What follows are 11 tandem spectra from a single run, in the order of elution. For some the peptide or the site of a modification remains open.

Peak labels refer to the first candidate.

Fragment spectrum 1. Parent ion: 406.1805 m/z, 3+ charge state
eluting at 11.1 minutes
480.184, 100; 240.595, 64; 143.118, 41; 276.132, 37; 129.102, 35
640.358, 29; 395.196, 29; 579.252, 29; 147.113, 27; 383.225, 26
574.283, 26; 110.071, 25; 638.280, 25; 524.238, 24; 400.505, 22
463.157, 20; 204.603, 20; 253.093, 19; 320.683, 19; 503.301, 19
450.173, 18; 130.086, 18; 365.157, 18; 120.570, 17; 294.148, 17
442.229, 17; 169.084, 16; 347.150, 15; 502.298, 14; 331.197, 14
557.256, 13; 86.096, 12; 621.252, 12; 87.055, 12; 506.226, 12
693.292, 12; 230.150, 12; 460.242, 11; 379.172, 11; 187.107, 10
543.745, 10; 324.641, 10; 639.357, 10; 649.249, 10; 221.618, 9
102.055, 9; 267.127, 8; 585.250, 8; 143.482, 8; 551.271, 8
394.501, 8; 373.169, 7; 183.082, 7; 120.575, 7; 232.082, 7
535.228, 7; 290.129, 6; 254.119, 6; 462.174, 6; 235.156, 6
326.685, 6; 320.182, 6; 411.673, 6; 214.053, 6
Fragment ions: 87.055: imm(N) | 102.055: imm(E) | 110.071: imm(H) | 129.102: y(1)-H2O | 130.086: y(1)-NH3 | 147.113: y(1) | 183.082: b(3)^2+ | 230.150: y(2)-CH4SO | 232.082: b(4)-NH3^2+ | 240.595: b(4)^2+ | 253.093: int HD | 290.129: b(5)^2+ | 294.148: y(2) | 331.197: y(3)-CH4SO | 347.150: b(6)^2+ | 365.157: b(3) | 395.196: y(3) | 400.505: parent-NH3^3+ | 411.673: b(7)^2+ | 460.242: y(4)-CH4SO | 462.174: b(4)-H2O | 463.157: b(4)-NH3 | 480.184: b(4) | 506.226: y(4)-H2O | 524.238: y(4) | 574.283: y(5)-CH4SO | 579.252: b(5) | 621.252: y(5)-NH3 | 638.280: y(5) | 693.292: b(6)
Peptide: (+26)-SNHDVNETM(ox)K (prob. 90%)
Neutral mass: 1215.520 Da | Residues whose order the peaks leave open: S1-H3

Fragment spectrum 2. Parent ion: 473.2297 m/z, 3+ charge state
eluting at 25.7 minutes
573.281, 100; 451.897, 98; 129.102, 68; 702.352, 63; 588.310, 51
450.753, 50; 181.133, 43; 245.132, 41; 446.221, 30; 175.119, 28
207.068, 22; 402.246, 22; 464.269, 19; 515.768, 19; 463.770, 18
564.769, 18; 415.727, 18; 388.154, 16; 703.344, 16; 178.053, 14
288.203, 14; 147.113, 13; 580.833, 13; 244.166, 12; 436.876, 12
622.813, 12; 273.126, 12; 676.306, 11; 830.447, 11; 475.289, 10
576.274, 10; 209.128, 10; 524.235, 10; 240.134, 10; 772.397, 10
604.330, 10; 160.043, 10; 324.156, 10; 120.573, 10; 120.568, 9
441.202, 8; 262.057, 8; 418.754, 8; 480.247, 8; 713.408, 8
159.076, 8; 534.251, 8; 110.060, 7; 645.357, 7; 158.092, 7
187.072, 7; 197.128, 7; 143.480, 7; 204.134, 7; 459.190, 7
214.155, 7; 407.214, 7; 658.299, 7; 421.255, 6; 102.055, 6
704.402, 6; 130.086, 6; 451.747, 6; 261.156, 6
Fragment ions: 102.055: imm(E) | 158.092: y(1)-NH3 | 175.119: y(1) | 245.132: a(2) | 273.126: b(2) | 288.203: y(2) | 388.154: b(3) | 402.246: y(3) | 407.214: y(7)-NH3^2+ | 415.727: y(7)^2+ | 459.190: b(4) | 480.247: y(8)^2+ | 515.768: y(9)^2+ | 564.769: y(10)-NH3^2+ | 573.281: y(10)^2+ | 588.310: y(5) | 622.813: y(11)^2+ | 702.352: y(6) | 830.447: y(7)
Peptide: (ac)-MVDAEKNDANIR (prob. 85%)
Molecular formula: C57H96N18O22S | Neutral mass: 1416.667 Da | Residues whose order the peaks leave open: D8-A9

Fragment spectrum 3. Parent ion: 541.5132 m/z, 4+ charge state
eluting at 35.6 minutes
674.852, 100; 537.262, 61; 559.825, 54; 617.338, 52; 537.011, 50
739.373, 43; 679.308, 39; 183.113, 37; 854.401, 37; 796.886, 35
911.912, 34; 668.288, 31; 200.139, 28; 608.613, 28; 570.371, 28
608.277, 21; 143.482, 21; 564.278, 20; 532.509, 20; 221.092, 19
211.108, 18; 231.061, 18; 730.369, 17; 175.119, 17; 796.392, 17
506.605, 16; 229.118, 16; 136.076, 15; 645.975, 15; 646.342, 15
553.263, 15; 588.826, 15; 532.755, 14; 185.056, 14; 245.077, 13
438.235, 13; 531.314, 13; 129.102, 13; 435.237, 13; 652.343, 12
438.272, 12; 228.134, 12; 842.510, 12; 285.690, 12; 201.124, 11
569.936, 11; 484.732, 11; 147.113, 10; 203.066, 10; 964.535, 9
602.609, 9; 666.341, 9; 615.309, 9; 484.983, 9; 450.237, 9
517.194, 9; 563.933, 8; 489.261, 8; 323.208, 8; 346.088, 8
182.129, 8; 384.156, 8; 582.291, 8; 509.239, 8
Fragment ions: none made
Peptide: no peptide assigned
Neutral mass: 2162.024 Da

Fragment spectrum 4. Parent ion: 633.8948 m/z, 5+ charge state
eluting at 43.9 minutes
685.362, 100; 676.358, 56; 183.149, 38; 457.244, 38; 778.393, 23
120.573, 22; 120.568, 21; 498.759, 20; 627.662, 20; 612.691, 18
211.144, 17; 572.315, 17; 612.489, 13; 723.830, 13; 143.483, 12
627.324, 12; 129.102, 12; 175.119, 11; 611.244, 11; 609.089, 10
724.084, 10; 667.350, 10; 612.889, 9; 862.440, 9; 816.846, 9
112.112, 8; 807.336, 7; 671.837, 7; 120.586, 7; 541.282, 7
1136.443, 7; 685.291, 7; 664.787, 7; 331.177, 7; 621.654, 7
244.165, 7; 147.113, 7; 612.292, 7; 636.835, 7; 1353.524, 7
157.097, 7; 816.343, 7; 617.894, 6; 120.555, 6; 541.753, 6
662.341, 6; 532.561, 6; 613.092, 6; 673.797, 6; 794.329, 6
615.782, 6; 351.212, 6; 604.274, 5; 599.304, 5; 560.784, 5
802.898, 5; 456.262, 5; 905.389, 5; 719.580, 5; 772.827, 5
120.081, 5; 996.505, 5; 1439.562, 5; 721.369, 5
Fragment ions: 175.119: y(1) | 183.149: a(2) | 211.144: b(2) | 244.165: y(3)^2+ | 351.212: y(5)^2+ | 456.262: y(7)-H2O^2+ | 457.244: y(11)^3+ | 572.315: y(9)^2+ | 636.835: y(10)^2+ | 664.787: b(12)-H2O^2+ | 673.797: b(12)^2+ | 676.358: y(11)-H2O^2+ | 685.362: y(11)^2+ | 772.827: b(14)-H2O^2+ | 816.343: b(15)-H2O^2+ | 816.846: b(15)-H2O^2+ 13C
Peptide: (+26)-ALTSDDDRPYADTDSM(ox)PEVDLDVDRRR (prob. 35%)
Neutral mass: 3164.438 Da

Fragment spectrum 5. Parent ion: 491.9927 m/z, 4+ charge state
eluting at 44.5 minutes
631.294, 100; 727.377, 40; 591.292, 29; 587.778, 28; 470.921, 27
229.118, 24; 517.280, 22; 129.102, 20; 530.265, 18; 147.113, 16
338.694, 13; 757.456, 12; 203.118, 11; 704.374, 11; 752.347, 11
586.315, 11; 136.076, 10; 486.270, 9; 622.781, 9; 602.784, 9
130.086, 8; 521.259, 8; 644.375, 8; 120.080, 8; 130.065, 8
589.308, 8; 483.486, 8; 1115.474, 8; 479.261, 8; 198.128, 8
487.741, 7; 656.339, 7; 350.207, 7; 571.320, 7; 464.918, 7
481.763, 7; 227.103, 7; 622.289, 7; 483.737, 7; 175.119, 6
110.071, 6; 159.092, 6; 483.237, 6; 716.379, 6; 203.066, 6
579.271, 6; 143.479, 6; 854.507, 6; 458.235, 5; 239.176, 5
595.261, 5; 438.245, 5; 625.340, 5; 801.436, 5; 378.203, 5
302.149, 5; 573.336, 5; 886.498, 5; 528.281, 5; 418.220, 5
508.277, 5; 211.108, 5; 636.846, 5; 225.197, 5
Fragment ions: 110.071: imm(H) | 120.080: imm(F) | 129.102: y(1)-H2O | 130.086: y(1)-NH3 | 147.113: y(1) | 159.092: imm(W) | 487.741: parent-NH3^4+ | 521.259: y(8)-H2O^2+ | 530.265: y(8)^2+ | 587.778: y(9)^2+ | 591.292: b(4) | 622.289: y(10)-H2O^2+ | 622.781: y(10)-NH3^2+ | 631.294: y(10)^2+ | 704.374: b(5) | 801.436: y(6)
Peptide: KFEWLSDEEAH(cam)FNKK (prob. 20%); else KFEWLSDEEAHFNK(cam)K (prob. 15%)
The site of the modification is ambiguous.
Neutral mass: 1963.942 Da

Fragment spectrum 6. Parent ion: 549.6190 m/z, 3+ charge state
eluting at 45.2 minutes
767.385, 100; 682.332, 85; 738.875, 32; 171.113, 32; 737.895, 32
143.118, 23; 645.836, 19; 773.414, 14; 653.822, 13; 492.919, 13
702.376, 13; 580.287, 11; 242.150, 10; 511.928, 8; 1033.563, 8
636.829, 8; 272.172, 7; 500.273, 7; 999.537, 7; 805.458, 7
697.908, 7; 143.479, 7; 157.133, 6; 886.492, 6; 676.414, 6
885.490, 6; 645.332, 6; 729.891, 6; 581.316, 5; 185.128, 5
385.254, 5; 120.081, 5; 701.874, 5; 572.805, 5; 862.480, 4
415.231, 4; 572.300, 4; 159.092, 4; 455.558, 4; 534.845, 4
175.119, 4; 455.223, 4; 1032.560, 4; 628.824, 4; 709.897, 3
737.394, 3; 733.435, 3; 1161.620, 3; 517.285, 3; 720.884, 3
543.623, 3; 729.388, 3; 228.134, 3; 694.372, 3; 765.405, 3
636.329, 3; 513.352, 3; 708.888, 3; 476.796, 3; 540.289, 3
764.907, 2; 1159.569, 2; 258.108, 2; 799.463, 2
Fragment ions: 120.081: imm(F) | 143.118: a(2) | 171.113: b(2) | 175.119: y(1) | 228.134: int GIG | 272.172: y(2) | 385.254: y(3) | 455.223: y(10)^3+ | 455.558: y(10)^3+ 13C | 492.919: y(11)^3+ | 500.273: y(7)^2+ | 511.928: y(12)^3+ | 513.352: y(4) | 543.623: parent-H2O^3+ | 580.287: y(8)^2+ | 653.822: y(9)^2+ | 676.414: y(5) | 682.332: y(10)^2+ | 738.875: y(11)^2+ | 767.385: y(12)^2+ | 805.458: y(6) | 999.537: y(7) | 1159.569: y(8)
Peptide: IGIGFC(cam)H(cam)EYKLPR (prob. 55%); else IGIGFC(cam)HE(cam)YKLPR (prob. 20%)
The site of the modification is ambiguous.
Neutral mass: 1645.835 Da

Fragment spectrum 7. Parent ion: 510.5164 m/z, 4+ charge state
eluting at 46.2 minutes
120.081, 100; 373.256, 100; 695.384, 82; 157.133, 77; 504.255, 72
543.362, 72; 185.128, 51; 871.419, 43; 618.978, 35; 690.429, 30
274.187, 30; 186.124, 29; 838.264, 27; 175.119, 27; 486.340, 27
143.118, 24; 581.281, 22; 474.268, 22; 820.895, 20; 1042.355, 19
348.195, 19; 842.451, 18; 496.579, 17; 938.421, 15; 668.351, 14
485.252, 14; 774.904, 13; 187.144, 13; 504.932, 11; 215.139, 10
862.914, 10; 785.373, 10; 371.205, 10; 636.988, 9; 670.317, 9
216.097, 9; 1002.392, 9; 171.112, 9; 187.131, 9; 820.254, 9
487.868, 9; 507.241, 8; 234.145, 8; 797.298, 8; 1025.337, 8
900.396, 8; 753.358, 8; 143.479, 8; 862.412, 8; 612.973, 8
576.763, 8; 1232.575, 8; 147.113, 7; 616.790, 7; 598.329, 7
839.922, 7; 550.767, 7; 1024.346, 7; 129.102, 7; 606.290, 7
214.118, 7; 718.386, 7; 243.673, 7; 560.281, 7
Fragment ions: 120.081: imm(F) | 129.102: y(1)-H2O | 147.113: y(1) | 157.133: a(2) | 185.128: b(2) | 187.144: int LT-CO | 215.139: int LT | 234.145: y(2) | 348.195: y(6)^2+ | 371.205: y(3) | 550.767: y(9)-NH3^2+ | 581.281: y(15)^3+ | 598.329: y(5) | 616.790: y(10)^2+ | 618.978: y(16)^3+ | 695.384: y(6) | 785.373: y(13)^2+ | 820.895: y(14)^2+ | 842.451: y(7) | 862.412: y(15)-H2O^2+ | 862.914: y(15)-NH3^2+ | 871.419: y(15)^2+ | 1232.575: y(10)
Peptide: LALTASHIN(deam)QM(ox)FPNIHSK (prob. 65%); else LALTASHINQ(deam)M(ox)FPNIHSK (prob. 30%)
The site of the modification is ambiguous.
Neutral mass: 2038.036 Da

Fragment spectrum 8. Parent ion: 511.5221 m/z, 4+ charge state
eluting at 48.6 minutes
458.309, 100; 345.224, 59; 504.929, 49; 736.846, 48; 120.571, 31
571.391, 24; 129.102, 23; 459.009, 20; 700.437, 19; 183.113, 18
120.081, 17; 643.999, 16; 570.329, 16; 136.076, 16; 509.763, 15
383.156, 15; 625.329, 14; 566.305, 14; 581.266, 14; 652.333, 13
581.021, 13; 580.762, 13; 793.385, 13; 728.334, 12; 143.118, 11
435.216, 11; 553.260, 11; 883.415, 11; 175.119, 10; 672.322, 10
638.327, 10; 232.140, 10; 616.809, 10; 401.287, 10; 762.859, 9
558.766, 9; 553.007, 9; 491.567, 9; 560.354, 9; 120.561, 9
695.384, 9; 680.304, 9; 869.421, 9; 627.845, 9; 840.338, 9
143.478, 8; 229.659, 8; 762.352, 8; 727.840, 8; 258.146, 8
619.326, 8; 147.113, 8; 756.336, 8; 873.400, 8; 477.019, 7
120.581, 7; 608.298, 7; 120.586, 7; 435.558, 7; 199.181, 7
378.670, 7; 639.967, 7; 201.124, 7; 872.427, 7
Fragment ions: none made
Peptide: unknown
Neutral mass: 2042.059 Da

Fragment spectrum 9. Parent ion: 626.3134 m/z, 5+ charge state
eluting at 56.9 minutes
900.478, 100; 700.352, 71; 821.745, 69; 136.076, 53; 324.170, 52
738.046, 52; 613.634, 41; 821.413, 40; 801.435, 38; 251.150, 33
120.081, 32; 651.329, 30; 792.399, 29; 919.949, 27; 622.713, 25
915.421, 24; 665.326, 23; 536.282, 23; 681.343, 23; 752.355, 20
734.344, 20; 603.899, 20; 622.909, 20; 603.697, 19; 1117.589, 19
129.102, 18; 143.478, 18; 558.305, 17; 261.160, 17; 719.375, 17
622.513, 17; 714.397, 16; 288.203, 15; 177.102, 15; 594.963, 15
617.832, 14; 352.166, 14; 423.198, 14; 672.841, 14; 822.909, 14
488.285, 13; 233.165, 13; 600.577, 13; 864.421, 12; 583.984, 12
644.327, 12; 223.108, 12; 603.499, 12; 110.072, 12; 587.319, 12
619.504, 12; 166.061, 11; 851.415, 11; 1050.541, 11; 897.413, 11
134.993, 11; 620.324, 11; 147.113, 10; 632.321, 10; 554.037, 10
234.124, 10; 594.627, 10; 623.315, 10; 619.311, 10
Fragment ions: none made
Peptide: no peptide assigned
Neutral mass: 3126.531 Da

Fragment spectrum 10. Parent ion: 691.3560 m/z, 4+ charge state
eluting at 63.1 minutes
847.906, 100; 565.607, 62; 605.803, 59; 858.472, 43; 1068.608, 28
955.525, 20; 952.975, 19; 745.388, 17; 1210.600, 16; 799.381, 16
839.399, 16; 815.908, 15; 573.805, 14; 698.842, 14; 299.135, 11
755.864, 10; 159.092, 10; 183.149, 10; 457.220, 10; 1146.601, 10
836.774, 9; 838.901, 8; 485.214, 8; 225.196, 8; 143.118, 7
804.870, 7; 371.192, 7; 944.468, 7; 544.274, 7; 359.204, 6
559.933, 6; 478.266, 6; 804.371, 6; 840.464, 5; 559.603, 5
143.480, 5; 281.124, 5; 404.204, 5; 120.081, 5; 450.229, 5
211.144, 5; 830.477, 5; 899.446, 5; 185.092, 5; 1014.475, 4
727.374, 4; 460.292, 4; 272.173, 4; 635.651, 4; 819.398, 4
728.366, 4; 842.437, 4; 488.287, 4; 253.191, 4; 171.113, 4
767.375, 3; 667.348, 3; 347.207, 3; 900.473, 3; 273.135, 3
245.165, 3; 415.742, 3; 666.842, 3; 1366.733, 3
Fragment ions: 120.081: imm(F) | 143.118: a(2) | 159.092: imm(W) | 171.113: b(2) | 183.149: int IP-CO | 185.092: int PS | 211.144: int IP | 272.173: y(2) | 281.124: int PSN-H2O | 299.135: int PSN | 359.204: y(3) | 371.192: int LQE | 404.204: y(10)^3+ | 450.229: y(7)^2+ | 460.292: a(5) | 485.214: int PSNW | 488.287: b(5) | 565.607: y(14)^3+ | 573.805: y(10)-CH4SO^2+ | 605.803: y(10)^2+ | 635.651: y(16)^3+ | 666.842: y(11)-CH4SO^2+ | 667.348: y(11)-CH4SO^2+ 13C | 698.842: y(11)^2+ | 727.374: b(7)-H2O | 728.366: b(7)-NH3 | 745.388: b(7) | 755.864: y(12)^2+ | 799.381: y(13)^2+ | 815.908: y(14)-CH4SO^2+ | 830.477: a(8) | 838.901: y(14)-H2O^2+ | 839.399: y(14)-NH3^2+ | 840.464: b(8)-H2O | 847.906: y(14)^2+ | 858.472: b(8) | 899.446: y(7) | 944.468: y(16)-NH3^2+ | 952.975: y(16)^2+ | 955.525: b(9) | 1014.475: y(8) | 1068.608: b(10) | 1146.601: y(10)-CH4SO | 1210.600: y(10) | 1366.733: b(13)
Peptide: GLGFLQEIPIPSNWPVDAM(ox)KH(cam)SPR (prob. 35%); else GLGFLQEIPIPSNWPVDAM(ox)K(cam)HSPR (prob. 35%)
The site of the modification is ambiguous.
Neutral mass: 2761.395 Da

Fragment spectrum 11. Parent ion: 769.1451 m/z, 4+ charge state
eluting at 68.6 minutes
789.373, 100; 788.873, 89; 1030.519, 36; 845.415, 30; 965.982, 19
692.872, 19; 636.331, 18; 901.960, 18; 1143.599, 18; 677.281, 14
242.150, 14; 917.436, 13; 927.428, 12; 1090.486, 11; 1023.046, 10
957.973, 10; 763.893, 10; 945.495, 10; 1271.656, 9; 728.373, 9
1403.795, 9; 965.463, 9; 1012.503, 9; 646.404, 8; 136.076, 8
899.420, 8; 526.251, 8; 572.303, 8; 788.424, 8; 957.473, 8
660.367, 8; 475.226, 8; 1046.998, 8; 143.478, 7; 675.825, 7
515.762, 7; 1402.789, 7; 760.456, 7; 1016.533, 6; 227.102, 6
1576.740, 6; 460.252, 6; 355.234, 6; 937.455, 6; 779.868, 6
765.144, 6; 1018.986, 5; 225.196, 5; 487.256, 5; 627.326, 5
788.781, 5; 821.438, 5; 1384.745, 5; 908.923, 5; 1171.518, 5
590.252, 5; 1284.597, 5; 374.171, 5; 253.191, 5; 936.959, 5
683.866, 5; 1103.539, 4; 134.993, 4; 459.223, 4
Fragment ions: 136.076: imm(Y) | 227.102: int PE | 242.150: int IQ | 355.234: int IIQ | 374.171: int PEF | 459.223: b(8)^2+ | 475.226: y(4) | 487.256: int LPEF | 515.762: b(9)^2+ | 526.251: y(13)^3+ | 572.303: b(10)^2+ | 590.252: y(5) | 627.326: b(11)-H2O^2+ | 636.331: b(11)^2+ | 675.825: y(11)^2+ | 677.281: y(6) | 683.866: b(12)-H2O^2+ | 692.872: b(12)^2+ | 779.868: y(13)-H2O^2+ | 788.873: y(13)^2+ | 789.373: y(13)^2+ 13C | 845.415: y(14)^2+ | 899.420: b(8)-H2O | 901.960: y(15)^2+ | 917.436: b(8) | 927.428: y(8) | 957.473: y(16)-NH3^2+ | 957.973: y(16)-NH3^2+ 13C | 965.982: y(16)^2+ | 1012.503: b(9)-H2O | 1030.519: b(9) | 1090.486: y(9) | 1143.599: b(10) | 1271.656: b(11) | 1384.745: b(12) | 1576.740: y(13)
Peptide: ELNSRTDTIIQLLPEFLYHLSN(deam)GNER (prob. 90%)
Molecular formula: C135H213N37O45 | Neutral mass: 3072.551 Da | Residues whose order the peaks leave open: E1-T8, P14-E15, F16-L17, H19-L20, G23-R26

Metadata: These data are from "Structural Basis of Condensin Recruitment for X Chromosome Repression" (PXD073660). This one is from Caenorhabditis elegans. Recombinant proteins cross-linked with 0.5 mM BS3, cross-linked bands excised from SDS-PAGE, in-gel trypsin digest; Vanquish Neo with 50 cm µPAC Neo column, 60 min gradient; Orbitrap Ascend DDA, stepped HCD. Recorded for this sample: treatment: BS3 cross-linking; dose: 0.5 mM BS3; extract: in-gel trypsin digest of cross-linked bands. Digestion of the proteins employed trypsin. The experiment used Orbitrap Ascend as its mass spectrometer.